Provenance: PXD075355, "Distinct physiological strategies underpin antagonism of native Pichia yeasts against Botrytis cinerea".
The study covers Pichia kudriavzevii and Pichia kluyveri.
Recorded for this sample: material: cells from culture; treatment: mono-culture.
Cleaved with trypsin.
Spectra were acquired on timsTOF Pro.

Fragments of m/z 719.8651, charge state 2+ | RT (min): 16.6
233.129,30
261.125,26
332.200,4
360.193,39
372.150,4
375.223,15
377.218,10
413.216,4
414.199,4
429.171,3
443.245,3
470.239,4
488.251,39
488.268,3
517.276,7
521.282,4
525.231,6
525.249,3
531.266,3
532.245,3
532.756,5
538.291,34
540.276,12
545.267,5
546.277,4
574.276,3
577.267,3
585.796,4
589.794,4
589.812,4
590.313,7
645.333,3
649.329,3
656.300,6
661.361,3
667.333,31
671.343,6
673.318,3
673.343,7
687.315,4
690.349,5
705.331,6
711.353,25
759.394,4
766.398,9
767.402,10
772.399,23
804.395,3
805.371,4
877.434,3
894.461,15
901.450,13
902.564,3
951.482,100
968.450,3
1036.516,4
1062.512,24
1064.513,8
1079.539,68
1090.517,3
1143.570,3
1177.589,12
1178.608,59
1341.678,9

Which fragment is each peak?
375.223: y3+, 538.291: y4+, 667.333: y5+, 766.398: y6+, 894.461: y7+, 951.482: y8+, 1079.539: y9+, 540.276: y9++, 1178.608: y10+, 589.812: y10++, 1341.678: y11+, 671.343: y11++, 261.125: b2+, 360.193: b3+, 488.251: b4+, 545.267: b5+, 772.399: b7+, 901.450: b8+, 1064.513: b9+, 1177.589: b10+, 649.329: y5-H2O+, 877.434: y7-NH3+, 1062.512: y9-NH3+, 531.266: y9-H2O++, 470.239: b4-H2O+, 656.300: b6-NH3+, 233.129: a2+, 332.200: a3+, 517.276: a5+, 1036.516: a9+, 711.353: parent-NH3++, 413.216: int(VQGQ), 414.199: int(GQVE)

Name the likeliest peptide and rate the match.
PYVQGQVEYLDK - high

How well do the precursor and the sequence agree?
The m/z should be 719.8643 in theory, so the error is +1.1 ppm.

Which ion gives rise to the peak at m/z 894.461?
You are looking at y7+ at m/z 894.461, which corresponds to the last 7 residues (QVEYLDK), charge 1+.

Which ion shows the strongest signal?
Peak at m/z 951.482, assigned y8+: the last 8 residues (GQVEYLDK), charge 1+.